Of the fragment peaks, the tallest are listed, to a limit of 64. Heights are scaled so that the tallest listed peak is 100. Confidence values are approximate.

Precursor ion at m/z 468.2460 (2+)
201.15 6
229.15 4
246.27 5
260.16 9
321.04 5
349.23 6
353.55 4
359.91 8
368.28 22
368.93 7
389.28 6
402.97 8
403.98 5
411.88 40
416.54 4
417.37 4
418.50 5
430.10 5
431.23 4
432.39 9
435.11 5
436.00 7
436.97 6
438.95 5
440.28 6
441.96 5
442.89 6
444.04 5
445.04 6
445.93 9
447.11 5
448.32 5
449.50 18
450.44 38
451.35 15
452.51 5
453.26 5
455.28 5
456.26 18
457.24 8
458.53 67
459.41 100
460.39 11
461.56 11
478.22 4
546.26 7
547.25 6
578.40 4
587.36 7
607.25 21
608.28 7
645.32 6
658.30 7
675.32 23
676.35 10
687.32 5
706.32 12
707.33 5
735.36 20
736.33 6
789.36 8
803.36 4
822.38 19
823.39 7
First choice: ISKEEAMK 0.99
Mass error: -2.1 ppm
Share of listed intensity explained: 41%
Backbone bonds with an ion: 7 of 7
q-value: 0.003
Precursor neutral mass: 934.477 Da
Stretches of unproven order: none
Assignments: 201.15 -> b2, 260.16 -> y2-H2O, 349.23 -> y3, 368.28 -> y6++, 411.88 -> y7++, 440.28 -> b4-H2O, 459.41 -> precursor-H2O++, 478.22 -> y4, 587.36 -> b5, 607.25 -> y5, 608.28 -> y5 isotope, 658.30 -> b6, 735.36 -> y6, 736.33 -> y6 isotope, 789.36 -> b7, 822.38 -> y7, 823.39 -> y7 isotope

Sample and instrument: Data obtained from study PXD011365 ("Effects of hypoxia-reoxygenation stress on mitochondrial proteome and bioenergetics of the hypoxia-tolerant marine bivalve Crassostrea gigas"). In terms of species, the sample is from Magallana gigas. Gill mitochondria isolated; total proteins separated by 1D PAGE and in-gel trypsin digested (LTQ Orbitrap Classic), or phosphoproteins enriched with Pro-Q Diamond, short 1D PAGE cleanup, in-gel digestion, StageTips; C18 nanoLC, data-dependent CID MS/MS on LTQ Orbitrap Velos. Conditions of this sample: material: gill mitochondria; extract: phosphoprotein-enriched mitochondrial proteins. Proteolytic enzyme: trypsin. Fragments were measured at unit resolution, so match them within 0.5 m/z.